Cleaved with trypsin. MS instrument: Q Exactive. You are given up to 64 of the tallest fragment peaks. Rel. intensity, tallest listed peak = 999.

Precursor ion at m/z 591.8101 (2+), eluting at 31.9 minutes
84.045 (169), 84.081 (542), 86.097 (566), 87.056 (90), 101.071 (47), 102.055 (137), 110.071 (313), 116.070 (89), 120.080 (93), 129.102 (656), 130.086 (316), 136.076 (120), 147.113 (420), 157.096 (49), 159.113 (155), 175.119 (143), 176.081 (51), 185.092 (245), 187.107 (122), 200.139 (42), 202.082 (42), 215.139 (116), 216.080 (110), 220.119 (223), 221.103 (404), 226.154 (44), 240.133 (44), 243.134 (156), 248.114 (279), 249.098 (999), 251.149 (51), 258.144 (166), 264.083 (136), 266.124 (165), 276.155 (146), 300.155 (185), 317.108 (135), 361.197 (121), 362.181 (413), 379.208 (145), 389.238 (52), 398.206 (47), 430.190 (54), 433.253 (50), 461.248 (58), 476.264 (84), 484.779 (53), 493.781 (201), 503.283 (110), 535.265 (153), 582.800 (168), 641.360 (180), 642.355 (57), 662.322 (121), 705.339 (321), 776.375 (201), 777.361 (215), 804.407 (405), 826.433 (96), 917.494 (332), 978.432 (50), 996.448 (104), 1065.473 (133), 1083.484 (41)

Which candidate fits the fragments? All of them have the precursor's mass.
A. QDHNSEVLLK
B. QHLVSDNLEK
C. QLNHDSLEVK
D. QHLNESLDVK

B, peptide QHLVSDNLEK.

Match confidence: 99%
Interpreted peaks: 249.098 b_2-NH3+, 129.102 y_1-H2O+, 86.097 immonium L/I, 84.081 immonium K-NH3, 147.113 y_1+, 362.181 b_3-NH3+, 804.407 y_7+, 917.494 y_8+, 705.339 y_6+, 130.086 y_1-NH3+, 110.071 immonium H, 248.114 b_2-H2O+, 84.045 immonium E-H2O, 582.800 precursor-H2O++, 258.144 y_2-H2O+, 266.124 b_2+, 243.134 int LE, 159.113 int VS-CO, 276.155 y_2+, 379.208 b_3+, 102.055 immonium E, 317.108 int SDN, 187.107 int VS, 361.197 b_3-H2O+, 662.322 b_6-H2O+, 215.139 int LE-CO, 503.283 y_4+, 87.056 immonium N, 461.248 b_4-NH3+, 430.190 int SDNL, 389.238 y_3+, 251.149 int HL, 101.071 a_1+